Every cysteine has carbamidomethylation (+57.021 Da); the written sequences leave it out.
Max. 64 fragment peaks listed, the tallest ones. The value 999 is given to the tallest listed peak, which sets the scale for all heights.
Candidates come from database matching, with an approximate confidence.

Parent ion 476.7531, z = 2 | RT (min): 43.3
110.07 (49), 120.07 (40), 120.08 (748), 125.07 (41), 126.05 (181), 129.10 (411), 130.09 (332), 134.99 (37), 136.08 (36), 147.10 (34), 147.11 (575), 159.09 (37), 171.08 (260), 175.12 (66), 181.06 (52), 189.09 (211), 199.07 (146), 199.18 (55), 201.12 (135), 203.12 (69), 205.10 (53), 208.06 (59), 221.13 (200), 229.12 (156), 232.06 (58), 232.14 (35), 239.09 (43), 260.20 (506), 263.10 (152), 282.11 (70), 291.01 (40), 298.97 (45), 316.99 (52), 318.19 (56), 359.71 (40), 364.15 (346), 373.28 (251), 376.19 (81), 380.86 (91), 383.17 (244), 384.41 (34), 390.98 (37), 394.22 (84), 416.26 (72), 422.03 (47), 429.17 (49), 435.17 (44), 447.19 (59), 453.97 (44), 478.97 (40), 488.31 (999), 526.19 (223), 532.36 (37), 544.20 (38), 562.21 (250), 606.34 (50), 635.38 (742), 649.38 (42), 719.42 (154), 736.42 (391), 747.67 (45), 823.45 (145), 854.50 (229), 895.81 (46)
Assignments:
147.11,y1
260.20,y2
373.28,y3
488.31,y4
635.38,y5
318.19,y5++
736.42,y6
823.45,y7
129.10,y1-H2O
130.09,y1-NH3
359.71,y6-H2O++
199.07,b2-H2O
447.19,b4-H2O
562.21,b5-H2O
189.09,a2
201.12,int. N[Deamidated]I-CO
229.12,int. N[Deamidated]I
263.10,int. FN[Deamidated]
364.15,int. TFN[Deamidated]
376.19,int. FN[Deamidated]I
120.08,F immonium
Peptide call: ESTFN[Deamidated]ILK
Probability correct: 0.99
Modifications: deamidation on N5; Calculated monoisotopic mass: 951.4913 Da; Explained intensity: 67%; Bond coverage: 7 of 7

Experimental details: Species: Homo sapiens. Proteins were proteolysed with trypsin. Fragmentation method: HCD.